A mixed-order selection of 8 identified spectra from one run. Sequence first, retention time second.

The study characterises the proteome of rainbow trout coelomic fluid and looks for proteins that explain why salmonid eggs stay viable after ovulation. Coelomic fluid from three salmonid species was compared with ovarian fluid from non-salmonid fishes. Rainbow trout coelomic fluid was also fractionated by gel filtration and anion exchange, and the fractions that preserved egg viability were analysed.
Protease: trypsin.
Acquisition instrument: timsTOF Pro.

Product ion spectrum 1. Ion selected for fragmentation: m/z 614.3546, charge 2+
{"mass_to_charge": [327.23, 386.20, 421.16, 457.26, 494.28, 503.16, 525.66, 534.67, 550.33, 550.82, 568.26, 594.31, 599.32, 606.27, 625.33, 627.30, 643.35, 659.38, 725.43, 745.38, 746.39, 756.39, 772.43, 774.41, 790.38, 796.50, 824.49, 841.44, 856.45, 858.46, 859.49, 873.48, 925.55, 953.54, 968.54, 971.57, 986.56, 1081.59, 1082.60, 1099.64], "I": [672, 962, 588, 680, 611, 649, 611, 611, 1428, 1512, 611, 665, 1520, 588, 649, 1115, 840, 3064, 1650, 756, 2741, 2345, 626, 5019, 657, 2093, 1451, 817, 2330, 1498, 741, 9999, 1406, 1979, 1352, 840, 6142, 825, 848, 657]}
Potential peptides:
- GALLVDRVEQK (99%)
Explained peaks: 386.20 (y3-H2O), 550.33 (y9^2+), 550.82 (y9^2+ iso1), 659.38 (y5), 725.43 (b7), 756.39 (y6-H2O), 774.41 (y6), 796.50 (a8), 824.49 (b8), 856.45 (y7-NH3), 873.48 (y7), 925.55 (a9), 953.54 (b9), 968.54 (y8-H2O), 986.56 (y8), 1081.59 (b10), 1082.60 (b10 iso1), 1099.64 (y9)
Eluted at 28.6 min

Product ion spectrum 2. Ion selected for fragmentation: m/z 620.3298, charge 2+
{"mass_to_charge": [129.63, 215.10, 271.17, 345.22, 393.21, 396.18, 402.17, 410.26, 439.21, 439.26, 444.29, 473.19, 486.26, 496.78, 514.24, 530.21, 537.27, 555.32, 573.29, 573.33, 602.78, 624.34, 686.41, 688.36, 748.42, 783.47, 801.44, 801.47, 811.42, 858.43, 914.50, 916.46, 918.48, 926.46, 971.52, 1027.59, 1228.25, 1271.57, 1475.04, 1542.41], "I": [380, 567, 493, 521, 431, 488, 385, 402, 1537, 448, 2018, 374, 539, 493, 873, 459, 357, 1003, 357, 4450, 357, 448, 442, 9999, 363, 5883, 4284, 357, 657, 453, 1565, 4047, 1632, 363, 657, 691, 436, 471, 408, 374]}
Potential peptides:
- (pyro)-QVLDLDEGVIR (99%)
Explained peaks: 271.17 (y2-NH3), 439.21 (b4), 444.29 (y4), 473.19 (int. DLDE), 555.32 (y5-H2O), 573.33 (y5), 688.36 (y6), 801.44 (y7), 916.46 (y8)
Eluted at 80.8 min

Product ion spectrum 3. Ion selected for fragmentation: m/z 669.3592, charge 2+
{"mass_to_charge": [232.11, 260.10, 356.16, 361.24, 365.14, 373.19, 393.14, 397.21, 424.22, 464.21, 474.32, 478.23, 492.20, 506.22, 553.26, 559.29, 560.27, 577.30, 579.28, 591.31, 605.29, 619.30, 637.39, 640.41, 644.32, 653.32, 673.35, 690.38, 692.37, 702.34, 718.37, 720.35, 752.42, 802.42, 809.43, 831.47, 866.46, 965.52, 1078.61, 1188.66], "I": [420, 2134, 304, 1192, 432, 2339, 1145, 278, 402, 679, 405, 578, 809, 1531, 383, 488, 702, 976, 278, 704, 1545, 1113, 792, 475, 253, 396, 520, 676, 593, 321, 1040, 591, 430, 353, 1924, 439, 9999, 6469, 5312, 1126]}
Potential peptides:
- MQIVGGDYILTK (99%)
Explained peaks: 232.11 (a2), 260.10 (b2), 356.16 (b3-NH3), 361.24 (y3), 373.19 (b3), 393.14 (int. GGDY), 474.32 (y4), 637.39 (y5), 752.42 (y6), 809.43 (y7), 866.46 (y8), 965.52 (y9), 1078.61 (y10), 1188.66 (y11-H2O)
Eluted at 63.5 min

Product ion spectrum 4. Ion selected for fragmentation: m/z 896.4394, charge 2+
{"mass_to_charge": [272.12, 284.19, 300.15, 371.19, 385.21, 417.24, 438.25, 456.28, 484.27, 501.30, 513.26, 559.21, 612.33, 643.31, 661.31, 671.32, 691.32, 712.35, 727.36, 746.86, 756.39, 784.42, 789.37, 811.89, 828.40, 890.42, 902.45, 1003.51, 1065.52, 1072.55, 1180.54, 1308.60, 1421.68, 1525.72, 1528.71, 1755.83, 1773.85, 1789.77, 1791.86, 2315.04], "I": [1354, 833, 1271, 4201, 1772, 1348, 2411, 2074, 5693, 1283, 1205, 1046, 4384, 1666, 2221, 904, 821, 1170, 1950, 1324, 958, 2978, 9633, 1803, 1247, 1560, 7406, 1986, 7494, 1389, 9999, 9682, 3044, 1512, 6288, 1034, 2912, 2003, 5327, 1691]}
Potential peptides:
- VAEALQDYIQDEEIR (99%)
Explained peaks: 272.12 (int. AEA), 300.15 (b3), 371.19 (b4), 385.21 (int. AEAL), 417.24 (y3), 456.28 (a5), 484.27 (b5), 612.33 (b6), 643.31 (y5-H2O), 661.31 (y5), 727.36 (b7), 746.86 (y12^2+), 789.37 (y6), 890.42 (b8), 902.45 (y7), 1003.51 (b9), 1065.52 (y8), 1180.54 (y9), 1308.60 (y10), 1421.68 (y11), 1791.86 (prec)
Eluted at 68.7 min

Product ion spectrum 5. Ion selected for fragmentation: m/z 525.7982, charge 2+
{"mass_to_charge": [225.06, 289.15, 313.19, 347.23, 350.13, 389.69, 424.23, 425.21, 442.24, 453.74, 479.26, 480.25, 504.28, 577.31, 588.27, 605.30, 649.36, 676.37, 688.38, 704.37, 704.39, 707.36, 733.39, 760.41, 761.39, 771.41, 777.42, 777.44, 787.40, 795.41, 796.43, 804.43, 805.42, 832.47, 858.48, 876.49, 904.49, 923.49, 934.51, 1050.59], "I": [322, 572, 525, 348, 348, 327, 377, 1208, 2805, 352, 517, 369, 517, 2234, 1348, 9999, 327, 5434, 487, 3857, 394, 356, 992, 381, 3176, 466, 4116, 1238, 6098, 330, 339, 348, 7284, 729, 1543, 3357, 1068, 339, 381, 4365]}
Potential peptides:
- VRGEYVTVK (99%)
Explained peaks: 313.19 (b3), 347.23 (y3), 350.13 (int. GEY), 424.23 (b4-H2O), 425.21 (b4-NH3), 442.24 (b4), 577.31 (a5), 588.27 (b5-NH3), 605.30 (b5), 676.37 (a6), 704.37 (b6), 777.42 (y7-H2O), 787.40 (b7-H2O), 795.41 (y7), 805.42 (b7), 876.49 (a8), 904.49 (b8), 934.51 (y8-NH3), 1050.59 (prec)
Eluted at 9.6 min

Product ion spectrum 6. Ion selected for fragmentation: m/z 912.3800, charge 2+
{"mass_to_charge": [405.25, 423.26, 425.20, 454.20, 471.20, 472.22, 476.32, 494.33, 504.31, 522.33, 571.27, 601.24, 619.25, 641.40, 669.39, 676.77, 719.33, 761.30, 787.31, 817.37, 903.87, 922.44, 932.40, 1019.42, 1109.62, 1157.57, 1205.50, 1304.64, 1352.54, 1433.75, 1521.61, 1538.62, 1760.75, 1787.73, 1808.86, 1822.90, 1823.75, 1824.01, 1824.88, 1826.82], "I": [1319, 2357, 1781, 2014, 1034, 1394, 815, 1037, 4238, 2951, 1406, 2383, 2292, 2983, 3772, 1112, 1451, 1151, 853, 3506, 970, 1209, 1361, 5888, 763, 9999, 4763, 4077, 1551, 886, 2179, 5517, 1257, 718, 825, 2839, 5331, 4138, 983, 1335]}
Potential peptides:
- EGVWM(ox)WSDGSTFDYK (99%)
Explained peaks: 425.20 (y3), 454.20 (b4-H2O), 472.22 (b4), 601.24 (b5-H2O), 619.25 (b5), 676.77 (y11^2+), 761.30 (y12-NH3^2+), 787.31 (b6-H2O), 817.37 (y7), 903.87 (prec-NH3^2+), 932.40 (y8), 1019.42 (y9), 1205.50 (y10), 1352.54 (y11), 1521.61 (y12-NH3), 1538.62 (y12), 1823.75 (prec)
Eluted at 73.4 min

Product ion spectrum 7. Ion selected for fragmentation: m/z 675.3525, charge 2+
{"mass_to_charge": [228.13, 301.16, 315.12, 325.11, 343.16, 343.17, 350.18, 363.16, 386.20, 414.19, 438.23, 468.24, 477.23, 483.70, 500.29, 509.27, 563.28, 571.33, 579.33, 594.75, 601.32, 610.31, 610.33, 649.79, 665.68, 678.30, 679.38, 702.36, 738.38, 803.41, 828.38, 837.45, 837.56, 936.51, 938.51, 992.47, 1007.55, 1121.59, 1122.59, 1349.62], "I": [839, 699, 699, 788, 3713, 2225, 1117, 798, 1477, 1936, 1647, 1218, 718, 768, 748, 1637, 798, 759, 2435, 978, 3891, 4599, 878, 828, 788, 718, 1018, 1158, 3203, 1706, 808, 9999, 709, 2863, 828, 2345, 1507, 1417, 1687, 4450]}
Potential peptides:
- VENAVVQTAYQK (99%)
Explained peaks: 343.16 (b3), 363.16 (int. AYQ), 414.19 (b4), 438.23 (y3), 509.27 (y4), 610.31 (y5), 738.38 (y6), 837.45 (y7), 936.51 (y8), 1007.55 (y9), 1121.59 (y10), 1122.59 (y10 iso1)
Eluted at 26.6 min

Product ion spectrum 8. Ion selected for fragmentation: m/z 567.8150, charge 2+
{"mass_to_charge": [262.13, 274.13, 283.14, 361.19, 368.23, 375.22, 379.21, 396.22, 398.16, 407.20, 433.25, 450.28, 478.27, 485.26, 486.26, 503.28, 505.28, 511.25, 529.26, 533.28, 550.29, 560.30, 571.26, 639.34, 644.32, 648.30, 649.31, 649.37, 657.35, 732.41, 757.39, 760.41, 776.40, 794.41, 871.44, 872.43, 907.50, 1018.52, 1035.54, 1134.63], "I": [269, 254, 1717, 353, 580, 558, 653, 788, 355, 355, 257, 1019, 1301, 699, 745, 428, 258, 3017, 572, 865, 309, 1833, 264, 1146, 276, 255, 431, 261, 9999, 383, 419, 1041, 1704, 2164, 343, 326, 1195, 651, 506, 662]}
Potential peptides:
- VQLHPGQLDK (99%)
Explained peaks: 283.14 (int. PGQ), 375.22 (y3), 379.21 (int. QLH), 396.22 (int. PGQL), 450.28 (a4), 478.27 (b4), 486.26 (y4-NH3), 503.28 (y4), 511.25 (int. PGQLD), 560.30 (y5), 639.34 (y6-H2O), 657.35 (y6), 732.41 (a7), 760.41 (b7), 776.40 (y7-H2O), 794.41 (y7), 907.50 (y8), 1018.52 (y9-NH3), 1035.54 (y9), 1134.63 (prec)
Eluted at 17.7 min